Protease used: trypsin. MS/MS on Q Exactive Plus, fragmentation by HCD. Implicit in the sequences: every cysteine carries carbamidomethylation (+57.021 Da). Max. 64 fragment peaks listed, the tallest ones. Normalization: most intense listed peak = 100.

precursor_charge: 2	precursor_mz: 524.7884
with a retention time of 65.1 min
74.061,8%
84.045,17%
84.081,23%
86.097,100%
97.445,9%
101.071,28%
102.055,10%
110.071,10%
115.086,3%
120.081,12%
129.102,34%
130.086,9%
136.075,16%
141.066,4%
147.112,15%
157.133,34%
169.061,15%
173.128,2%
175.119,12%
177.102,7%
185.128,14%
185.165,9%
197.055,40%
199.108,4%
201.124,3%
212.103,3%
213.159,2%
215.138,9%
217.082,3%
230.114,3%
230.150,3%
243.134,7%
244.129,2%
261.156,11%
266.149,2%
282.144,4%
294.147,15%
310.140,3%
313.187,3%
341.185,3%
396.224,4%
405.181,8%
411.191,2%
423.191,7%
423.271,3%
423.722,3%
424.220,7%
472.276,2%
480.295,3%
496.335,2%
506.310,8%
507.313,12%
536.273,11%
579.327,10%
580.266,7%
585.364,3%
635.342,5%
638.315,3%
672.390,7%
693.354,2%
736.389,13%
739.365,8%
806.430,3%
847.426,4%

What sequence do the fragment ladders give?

The neutral mass of the precursor (m/z 524.7884, 2+) is 1047.562 Da.

Here is the y series, read from the C-terminus and starting from water plus a proton (19.018):
y1 147.112: +128.094 = K
y2 294.147: +147.035 = M(+15.99)
y3 423.191: +129.044 = E
y4 536.273: +113.082 = L/I
y5 635.342: +99.069 = V
y6 736.389: +101.047 = T
Last y ion to whole peptide (MH+): 312.18 = an unread stretch

The b series goes from the N-terminus, and its starting value is a proton (1.007):
b2 185.128: +184.121 = possibly A + L/I (order not shown)
b3 313.187: +128.059 = Q

So far the sequence reads (184.121 Da)QTVLEM[Oxidation]K, with masses in place of the unread parts. Read L as L or I.

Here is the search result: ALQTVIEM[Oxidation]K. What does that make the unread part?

- AL: calculated 184.121, observed 184.121
The whole peptide comes to 1047.563 Da, against 1047.562 measured.

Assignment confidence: firm
Ions assigned:
T immonium 74.061
E-H2O immonium 84.045
K-NH3 immonium 84.081
L/I immonium 86.097
Q immonium 101.071
E immonium 102.055
y1-H2O+ 129.102
y1-NH3+ 130.086
y1+ 147.112
a2+ 157.133
b2+ 185.128
y2-CH4SO+ 230.150
y2+ 294.147
b3+ 313.187
b4-H2O+ 396.224
y3-H2O+ 405.181
y3+ 423.191
y7-H2O++ 423.722
y4-CH4SO+ 472.276
y4+ 536.273
y5+ 635.342
y6-CH4SO+ 672.390
y6+ 736.389
y7-NH3+ 847.426